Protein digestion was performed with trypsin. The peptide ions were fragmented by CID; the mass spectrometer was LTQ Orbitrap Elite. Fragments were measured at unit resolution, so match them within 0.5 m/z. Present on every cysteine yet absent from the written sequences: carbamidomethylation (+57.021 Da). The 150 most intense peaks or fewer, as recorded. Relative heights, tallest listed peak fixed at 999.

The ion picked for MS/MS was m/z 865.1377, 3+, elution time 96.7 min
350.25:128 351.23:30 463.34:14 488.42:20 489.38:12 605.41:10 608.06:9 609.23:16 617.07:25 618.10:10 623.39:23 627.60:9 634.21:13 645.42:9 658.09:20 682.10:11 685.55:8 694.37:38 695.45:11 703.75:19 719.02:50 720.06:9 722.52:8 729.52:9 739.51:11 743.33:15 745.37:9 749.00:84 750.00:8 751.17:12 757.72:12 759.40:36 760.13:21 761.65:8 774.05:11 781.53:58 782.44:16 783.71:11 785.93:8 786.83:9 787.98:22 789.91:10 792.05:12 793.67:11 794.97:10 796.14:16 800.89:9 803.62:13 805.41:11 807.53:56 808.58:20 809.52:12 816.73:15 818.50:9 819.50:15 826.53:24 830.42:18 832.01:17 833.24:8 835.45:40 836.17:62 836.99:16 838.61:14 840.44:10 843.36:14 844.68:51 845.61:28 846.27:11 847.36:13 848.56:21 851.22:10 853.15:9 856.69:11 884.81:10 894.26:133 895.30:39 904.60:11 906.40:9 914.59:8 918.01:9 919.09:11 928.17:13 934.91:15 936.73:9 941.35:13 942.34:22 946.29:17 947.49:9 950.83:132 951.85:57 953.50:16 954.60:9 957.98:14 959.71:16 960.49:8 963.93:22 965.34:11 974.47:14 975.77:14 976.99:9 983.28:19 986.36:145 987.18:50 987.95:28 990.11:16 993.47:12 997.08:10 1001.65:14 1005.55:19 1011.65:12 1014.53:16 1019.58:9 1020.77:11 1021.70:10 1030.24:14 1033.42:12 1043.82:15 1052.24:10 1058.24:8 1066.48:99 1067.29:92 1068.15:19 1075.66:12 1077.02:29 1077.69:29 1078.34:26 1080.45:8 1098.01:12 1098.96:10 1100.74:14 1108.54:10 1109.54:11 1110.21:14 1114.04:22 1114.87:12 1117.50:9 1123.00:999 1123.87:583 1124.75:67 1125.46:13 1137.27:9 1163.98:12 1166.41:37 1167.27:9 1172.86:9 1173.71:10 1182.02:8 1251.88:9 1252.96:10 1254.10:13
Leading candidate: HLRPK(ac)AMVSK(ac)GDLGLVIACLPYA - 35% / anything else - 65%
Peak identities: 350.25 = y3, 351.23 = y3 13C, 488.42 = b8 2+, 617.07 = b10 2+, 623.39 = y5, 694.37 = y6, 695.45 = y6 13C, 749.00 = b20 3+, 759.40 = b13 2+, 787.98 = b14 2+, 807.53 = y7, 808.58 = y7 13C, 844.68 = b15 2+, 848.56 = a7, 894.26 = b16 2+, 950.83 = b17 2+, 986.36 = b18 2+, 1066.48 = b19 2+, 1123.00 = b20 2+